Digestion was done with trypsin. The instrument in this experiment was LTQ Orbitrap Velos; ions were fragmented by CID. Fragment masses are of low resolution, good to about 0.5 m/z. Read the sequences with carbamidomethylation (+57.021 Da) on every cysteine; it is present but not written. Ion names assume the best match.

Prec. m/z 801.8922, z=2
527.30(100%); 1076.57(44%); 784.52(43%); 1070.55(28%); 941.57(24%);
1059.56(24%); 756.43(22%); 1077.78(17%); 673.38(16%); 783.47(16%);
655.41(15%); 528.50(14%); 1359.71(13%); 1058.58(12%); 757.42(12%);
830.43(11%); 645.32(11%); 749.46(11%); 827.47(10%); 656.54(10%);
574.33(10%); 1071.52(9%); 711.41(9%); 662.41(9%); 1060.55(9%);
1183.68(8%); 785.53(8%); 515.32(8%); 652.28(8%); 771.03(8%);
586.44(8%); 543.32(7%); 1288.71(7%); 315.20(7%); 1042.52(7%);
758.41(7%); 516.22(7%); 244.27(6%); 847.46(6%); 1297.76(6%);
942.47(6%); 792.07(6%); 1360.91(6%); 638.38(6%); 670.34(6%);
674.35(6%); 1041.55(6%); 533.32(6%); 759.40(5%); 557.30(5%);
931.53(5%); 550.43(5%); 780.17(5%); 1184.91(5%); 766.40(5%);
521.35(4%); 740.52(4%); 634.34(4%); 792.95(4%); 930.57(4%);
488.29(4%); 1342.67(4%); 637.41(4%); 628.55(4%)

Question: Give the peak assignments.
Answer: 244.27 -> y2 +PK, 315.20 -> y3 +A, 527.30 -> y5 +PD, 655.41 -> y6 +Q, 756.43 -> y7 +T, 827.47 -> y8 +A, 941.57 -> y9 +N, 1070.55 -> y10 +E, 1183.68 -> y11 +L, 1297.76 -> y12 +N, 533.32 -> b5, 662.41 -> b6 +E, 847.46 -> b8 +NA, 1076.57 -> b10 +TQ, 1288.71 -> b12 +PD, 1359.71 -> b13 +A, 637.41 -> y6-H2O, 638.38 -> y6-NH3, 711.41 -> y14-H2O²⁺, 515.32 -> b5-H2O, 645.32 -> b6-NH3, 830.43 -> b8-NH3, 930.57 -> b9-H2O, 931.53 -> b9-NH3, 1058.58 -> b10-H2O, 1059.56 -> b10-NH3, 1342.67 -> b13-NH3, 634.34 -> a6, 757.42 -> y7 isotope, 942.47 -> y9 isotope, 1060.55 -> b10-NH3 isotope, 1071.52 -> y10 isotope

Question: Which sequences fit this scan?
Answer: YAANLENATQPDAPK
How sure: 0.99

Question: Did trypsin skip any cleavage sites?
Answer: The peptide contains none.

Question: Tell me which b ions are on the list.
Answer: b5, b6, b8, b10, b12 and b13.

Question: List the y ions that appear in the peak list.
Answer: y2, y3, y5, y6, y7, y8, y9, y10, y11 and y12.

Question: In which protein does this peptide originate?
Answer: Pyruvate dehydrogenase complex, E1 component, pyruvate dehydrogenase, beta subunit (pdhB, Q1D8Y7), residues 300 to 314.